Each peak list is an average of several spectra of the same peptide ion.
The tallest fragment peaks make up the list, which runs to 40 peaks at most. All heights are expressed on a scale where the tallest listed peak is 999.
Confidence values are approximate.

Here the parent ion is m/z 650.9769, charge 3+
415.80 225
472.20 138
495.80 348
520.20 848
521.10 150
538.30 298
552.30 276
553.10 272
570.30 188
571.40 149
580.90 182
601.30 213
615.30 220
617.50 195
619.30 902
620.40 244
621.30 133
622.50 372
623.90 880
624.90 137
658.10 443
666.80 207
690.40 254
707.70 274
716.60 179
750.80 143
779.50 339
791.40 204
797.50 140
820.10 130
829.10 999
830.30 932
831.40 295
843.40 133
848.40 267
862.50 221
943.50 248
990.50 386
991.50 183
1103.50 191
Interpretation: YLVGHSDAM(+15.99)IGTAVC(+57.02)NAR
Posterior probability: 90%
Elemental formula: C81H131N25O27S2
Theoretical neutral mass: 1949.9088 Da
Source protein: Cystathionine beta-lyase MetC (metC, P06721)
Protein positions: 211-228
Organism: Escherichia coli
Residues the ladder does not order: Y1-H5, S6-A8, C15-R18
Annotation: 520.20 is y4; 619.30 is y5 +V; 690.40 is y6 +A; 791.40 is y7 +T; 848.40 is y8 +G; 570.30 is b5; 843.40 is b8 +SDA; 990.50 is b9 +M(+15.99); 495.80 is b9^2+; 1103.50 is b10 +I; 580.90 is b11^2+ +G; 666.80 is b13^2+ +TA; 716.60 is b14^2+ +V; 601.30 is y5-H2O; 943.50 is y9-H2O; 750.80 is y14-H2O^2+; 779.50 is y15-H2O^2+; 622.50 is b12-H2O^2+; 658.10 is b13-H2O^2+; 552.30 is b10^2+ or b5-H2O; 521.10 is y4 iso1; 620.40 is y5 iso1; 991.50 is b9 iso1

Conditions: Sample source (organism): Escherichia coli. MS/MS fragmentation: CID. Fragment masses are of low resolution, good to about 0.5 m/z.